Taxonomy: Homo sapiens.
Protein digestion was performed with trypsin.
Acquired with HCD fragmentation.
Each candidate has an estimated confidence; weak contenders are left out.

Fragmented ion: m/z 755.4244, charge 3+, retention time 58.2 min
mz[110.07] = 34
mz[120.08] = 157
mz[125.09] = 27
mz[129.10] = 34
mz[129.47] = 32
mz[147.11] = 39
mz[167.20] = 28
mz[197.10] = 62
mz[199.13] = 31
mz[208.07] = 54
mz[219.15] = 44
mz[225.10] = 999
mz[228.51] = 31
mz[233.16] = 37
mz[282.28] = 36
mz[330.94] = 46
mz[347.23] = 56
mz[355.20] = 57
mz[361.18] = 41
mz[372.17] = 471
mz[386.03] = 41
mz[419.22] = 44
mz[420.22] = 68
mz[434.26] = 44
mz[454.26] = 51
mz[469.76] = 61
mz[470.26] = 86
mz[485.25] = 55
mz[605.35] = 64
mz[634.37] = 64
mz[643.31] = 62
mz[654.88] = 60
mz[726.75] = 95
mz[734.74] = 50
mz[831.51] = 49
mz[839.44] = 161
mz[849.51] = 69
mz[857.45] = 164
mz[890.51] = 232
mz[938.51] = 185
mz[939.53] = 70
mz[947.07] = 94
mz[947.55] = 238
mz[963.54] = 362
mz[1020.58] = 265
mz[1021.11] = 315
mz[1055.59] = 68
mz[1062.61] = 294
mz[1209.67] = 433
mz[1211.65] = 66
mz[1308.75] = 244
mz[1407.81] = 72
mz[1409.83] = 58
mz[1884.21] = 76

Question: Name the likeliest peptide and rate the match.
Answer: SHFISALTVVFVNSKSLSSLK
Est. probability: 0.99

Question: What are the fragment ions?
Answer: y1+ (147.11); y3+ (347.23); y4+ (434.26); y6+ (634.37); y8+ (849.51); y9+ (963.54); y10+ (1062.61); y11+ (1209.67); y11++ (605.35); y12+ (1308.75); y12++ (654.88); y13+ (1407.81); y17++ (890.51); y18++ (947.07); y19++ (1020.58); b2+ (225.10); b3+ (372.17); b4+ (485.25); b6+ (643.31); b8+ (857.45); b10+ (1055.59); y1-H2O+ (129.10); y8-H2O+ (831.51); b8-H2O+ (839.44); b8-H2O++ (420.22); b9-H2O+ (938.51); b9-H2O++ (469.76); a2+ (197.10); int(FISA) (419.22); immonium H (110.07); immonium F (120.08)

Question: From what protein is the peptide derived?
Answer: F-box/LRR-repeat protein 3 (FBXL3, Q9UKT7), residues 158 to 178.

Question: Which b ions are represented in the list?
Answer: b2, b3, b4, b6, b8 and b10.

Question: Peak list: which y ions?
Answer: y1, y3, y4, y6, y8, y9, y10, y11, y12, y13, y17, y18 and y19.

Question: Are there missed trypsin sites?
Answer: 1 skipped, after K15.